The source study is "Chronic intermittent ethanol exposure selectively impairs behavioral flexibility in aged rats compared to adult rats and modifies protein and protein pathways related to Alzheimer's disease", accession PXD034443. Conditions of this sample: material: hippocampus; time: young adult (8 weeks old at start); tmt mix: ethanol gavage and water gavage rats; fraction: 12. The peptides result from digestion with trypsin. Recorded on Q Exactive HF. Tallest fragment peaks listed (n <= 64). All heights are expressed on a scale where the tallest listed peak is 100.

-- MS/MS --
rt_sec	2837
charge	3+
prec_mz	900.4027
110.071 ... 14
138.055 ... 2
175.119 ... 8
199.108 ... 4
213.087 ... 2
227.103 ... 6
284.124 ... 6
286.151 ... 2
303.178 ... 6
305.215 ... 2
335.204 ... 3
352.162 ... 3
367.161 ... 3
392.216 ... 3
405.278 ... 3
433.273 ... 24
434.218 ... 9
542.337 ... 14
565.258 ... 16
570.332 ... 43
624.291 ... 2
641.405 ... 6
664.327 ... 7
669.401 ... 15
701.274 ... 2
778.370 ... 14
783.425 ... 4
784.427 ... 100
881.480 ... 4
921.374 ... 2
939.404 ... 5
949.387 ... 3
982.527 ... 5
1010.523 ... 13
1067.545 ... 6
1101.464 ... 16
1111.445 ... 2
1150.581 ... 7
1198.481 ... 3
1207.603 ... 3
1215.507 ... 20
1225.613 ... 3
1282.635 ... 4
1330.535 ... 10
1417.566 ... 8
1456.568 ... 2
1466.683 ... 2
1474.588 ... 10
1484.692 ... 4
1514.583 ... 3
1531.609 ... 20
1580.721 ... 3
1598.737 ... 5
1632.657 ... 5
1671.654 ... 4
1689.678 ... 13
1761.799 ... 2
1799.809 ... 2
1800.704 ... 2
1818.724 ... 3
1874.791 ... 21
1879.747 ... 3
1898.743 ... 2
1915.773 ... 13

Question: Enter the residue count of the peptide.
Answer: Its length is 21 residues.

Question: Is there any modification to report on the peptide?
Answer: Yes: a TMTpro tag on the N-terminus and carbamidomethylation on C15.

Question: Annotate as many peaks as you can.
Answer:
784.427,b4
570.332,b2
433.273,b1
1531.609,y13
1215.507,y9
565.258,y4
1101.464,y8
669.401,b3
110.071,Imm-H
778.370,y6
542.337,a2
1689.678,y15
1010.523,b6
1915.773,y17
1330.535,y10
1474.588,y12
434.218,y3
1417.566,y11
175.119,y1
1150.581,b8-H2O
664.327,y5
1067.545,b7
641.405,a3
284.124,int. PEG
303.178,y2
227.103,int. PE
1632.657,y14
1598.737,b13
982.527,a6
1484.692,b12
881.480,b5
1282.635,b10
199.108,int. PE-CO
1671.654,y15-H2O
1514.583,y13-NH3
1207.603,b9-H2O
335.204,b3^2+
352.162,int. HVD
1198.481,y9-NH3
949.387,y17-H2O^2+
1225.613,b9
405.278,a1
1580.721,b13-H2O
1818.724,y16
1800.704,y16-H2O
1761.799,b14
213.087,int. DP
921.374,y7-NH3
1898.743,y17-NH3
286.151,y2-NH3
305.215,cleaved tag
1456.568,y12-H2O
1466.683,b12-H2O

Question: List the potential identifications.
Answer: (tmtpro)-QHVDPEGTGGSDNYC(cam)NVMMQR
Confidence: firm, 99%

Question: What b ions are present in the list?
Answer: b1, b2, b3, b4, b5, b6, b7, b9, b10, b12, b13 and b14.

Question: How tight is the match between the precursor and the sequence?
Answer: Calculated m/z: 900.4026; error: +0.2 ppm.